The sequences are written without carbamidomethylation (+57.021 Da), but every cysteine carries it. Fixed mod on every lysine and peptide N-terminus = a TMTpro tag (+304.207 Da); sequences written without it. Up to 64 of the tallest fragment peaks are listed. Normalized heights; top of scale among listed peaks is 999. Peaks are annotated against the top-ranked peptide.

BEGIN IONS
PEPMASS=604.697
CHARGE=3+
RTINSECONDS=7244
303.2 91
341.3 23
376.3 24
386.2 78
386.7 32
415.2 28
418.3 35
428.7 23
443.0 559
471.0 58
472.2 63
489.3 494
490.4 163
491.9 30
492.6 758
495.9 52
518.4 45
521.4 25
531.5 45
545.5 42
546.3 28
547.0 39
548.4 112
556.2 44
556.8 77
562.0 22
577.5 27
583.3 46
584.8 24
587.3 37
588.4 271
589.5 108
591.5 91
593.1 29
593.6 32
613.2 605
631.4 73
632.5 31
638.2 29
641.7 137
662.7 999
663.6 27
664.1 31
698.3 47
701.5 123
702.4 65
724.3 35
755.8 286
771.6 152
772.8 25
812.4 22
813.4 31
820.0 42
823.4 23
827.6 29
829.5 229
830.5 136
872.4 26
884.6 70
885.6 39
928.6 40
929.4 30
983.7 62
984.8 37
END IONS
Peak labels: 303.2: y2, 489.3: y3, 588.4: y4, 701.5: y5, 829.5: y6, 928.6: y7, 521.4: y8^2+, 376.3: b1, 771.6: b5, 884.6: b6, 443.0: b6^2+, 983.7: b7, 492.6: b7^2+, 613.2: b9^2+, 755.8: b11^2+, 518.4: a3, 662.7: b10^2+ or y11^2+, 490.4: y3 isotope, 589.5: y4 isotope, 702.4: y5 isotope, 772.8: b5 isotope, 830.5: y6 isotope, 885.6: b6 isotope, 929.4: y7 isotope, 984.8: b7 isotope
Putative peptide: AIGPQLVQLVWQR (prob. 99%)
Explained intensity: 76% | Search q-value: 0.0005 | Measured neutral mass: 1811.069 Da

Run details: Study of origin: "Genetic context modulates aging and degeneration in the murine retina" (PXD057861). The sample originates from Mus musculus. Recorded for this sample: material: retina; mixed conditions: nine mouse strains at 4, 12 and 18 months, both sexes, plus pooled carrier channel. Peptides were generated by digestion with trypsin. Instrument = Orbitrap Eclipse; fragmentation = CID. Fragments were measured at unit resolution, so match them within 0.5 m/z.